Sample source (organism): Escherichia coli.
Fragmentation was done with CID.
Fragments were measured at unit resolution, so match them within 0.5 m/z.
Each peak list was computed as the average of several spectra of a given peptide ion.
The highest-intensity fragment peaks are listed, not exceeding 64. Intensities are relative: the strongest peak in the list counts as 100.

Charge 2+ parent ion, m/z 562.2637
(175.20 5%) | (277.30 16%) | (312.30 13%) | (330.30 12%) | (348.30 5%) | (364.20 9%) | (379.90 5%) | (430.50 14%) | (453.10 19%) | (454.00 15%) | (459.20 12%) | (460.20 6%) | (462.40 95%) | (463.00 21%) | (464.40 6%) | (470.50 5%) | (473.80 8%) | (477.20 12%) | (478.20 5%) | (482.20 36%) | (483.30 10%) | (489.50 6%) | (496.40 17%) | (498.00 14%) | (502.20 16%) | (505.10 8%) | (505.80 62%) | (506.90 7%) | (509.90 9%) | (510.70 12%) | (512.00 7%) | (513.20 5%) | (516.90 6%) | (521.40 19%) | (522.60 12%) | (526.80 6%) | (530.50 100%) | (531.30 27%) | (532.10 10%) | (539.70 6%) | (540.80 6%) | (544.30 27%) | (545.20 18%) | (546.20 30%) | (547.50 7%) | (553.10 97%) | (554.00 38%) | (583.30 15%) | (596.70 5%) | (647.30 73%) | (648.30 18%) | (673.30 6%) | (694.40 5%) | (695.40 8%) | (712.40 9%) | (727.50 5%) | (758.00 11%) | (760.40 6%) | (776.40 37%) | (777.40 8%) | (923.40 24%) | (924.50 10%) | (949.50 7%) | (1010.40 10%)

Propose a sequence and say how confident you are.
LSFETSM[+15.9949]HR 99%

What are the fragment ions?
  175.20 y1+
  312.30 y2+
  330.30 b3-H2O+
  348.30 b3+
  459.20 y3+
  462.40 y7++
  477.20 b4+
  478.20 b4+ 13C
  505.80 y8++
  546.20 y4+
  553.10 prec-H2O++
  647.30 y5+
  648.30 y5+ 13C
  776.40 y6+
  777.40 y6+ 13C
  923.40 y7+
  924.50 y7+ 13C
  949.50 b8+
  1010.40 y8+